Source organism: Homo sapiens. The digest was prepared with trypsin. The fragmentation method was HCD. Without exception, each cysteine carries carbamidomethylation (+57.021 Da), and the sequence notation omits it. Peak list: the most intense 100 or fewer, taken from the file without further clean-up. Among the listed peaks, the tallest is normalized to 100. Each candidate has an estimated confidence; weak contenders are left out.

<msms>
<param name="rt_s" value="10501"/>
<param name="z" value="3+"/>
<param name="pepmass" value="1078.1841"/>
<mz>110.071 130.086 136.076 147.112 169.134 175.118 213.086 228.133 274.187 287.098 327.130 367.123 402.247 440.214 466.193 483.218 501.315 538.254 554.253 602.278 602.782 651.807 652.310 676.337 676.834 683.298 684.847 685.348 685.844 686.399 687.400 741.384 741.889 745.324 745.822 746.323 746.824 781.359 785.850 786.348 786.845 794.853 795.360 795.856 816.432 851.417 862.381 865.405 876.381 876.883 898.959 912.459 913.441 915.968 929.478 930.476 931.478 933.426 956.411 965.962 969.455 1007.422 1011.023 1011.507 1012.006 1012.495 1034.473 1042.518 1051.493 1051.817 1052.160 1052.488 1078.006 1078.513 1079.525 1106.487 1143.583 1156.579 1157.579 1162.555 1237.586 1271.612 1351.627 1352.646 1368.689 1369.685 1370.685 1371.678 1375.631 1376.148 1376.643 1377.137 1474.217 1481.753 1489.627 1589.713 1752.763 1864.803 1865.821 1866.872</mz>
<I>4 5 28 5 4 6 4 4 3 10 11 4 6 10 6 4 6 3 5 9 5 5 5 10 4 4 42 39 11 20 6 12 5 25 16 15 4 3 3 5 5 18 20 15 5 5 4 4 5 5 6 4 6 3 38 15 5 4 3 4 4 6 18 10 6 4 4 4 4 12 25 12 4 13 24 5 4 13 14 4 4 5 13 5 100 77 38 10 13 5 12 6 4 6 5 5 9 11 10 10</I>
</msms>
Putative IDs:
- N[+0.9840]GNPVAENFRMEEVYLPDNINEGQVQVR - possible
- NGN[+0.9840]PVAENFRMEEVYLPDNINEGQVQVR - possible
These differ only in where the modification sits.
Source protein: Prostaglandin reductase 2 (PTGR2, Q8N8N7); Protein positions: 15-42; Organism: Homo sapiens
Peak annotations for the leading candidate: 136.08 [immonium Y]; 175.12 [y1]; 213.09 [internal PD]; 228.13 [internal NI]; 274.19 [y2]; 287.10 [b3]; 327.13 [internal PDN]; 367.12 [b4-NH3]; 402.25 [y3]; 440.21 [internal LPDN]; 466.19 [b5-NH3]; 483.22 [b5]; 501.32 [y4]; 554.25 [b6]; 676.34 [y12-NH3^2]; 676.83 [y12-NH3^2 13C]; 683.30 [b7]; 684.85 [y12^2]; 685.35 [y12^2 13C]; 685.84 [y12^2 13C2]; 686.40 [y6]; 687.40 [y6 13C]; 741.38 [y13^2]; 741.89 [y13^2 13C]; 745.32 [b13^2]; 745.82 [b13^2 13C]; 746.32 [b13^2 13C2]; 746.82 [b13^2 13C3]; 785.85 [b14-H2O^2]; 786.35 [b14-NH3^2]; 786.85 [b14-NH3^2 13C]; 794.85 [b14^2]; 795.36 [b14^2 13C]; 795.86 [b14^2 13C2]; 876.38 [b15^2]; 876.88 [b15^2 13C]; 912.46 [y8-NH3]; 929.48 [y8]; 930.48 [y8 13C]; 931.48 [y8 13C2]; 1271.61 [y11]; 1368.69 [y12]; 1369.69 [y12 13C]; 1370.69 [y12 13C2]; 1371.68 [y12 13C3]; 1481.75 [y13]; 1489.63 [b13]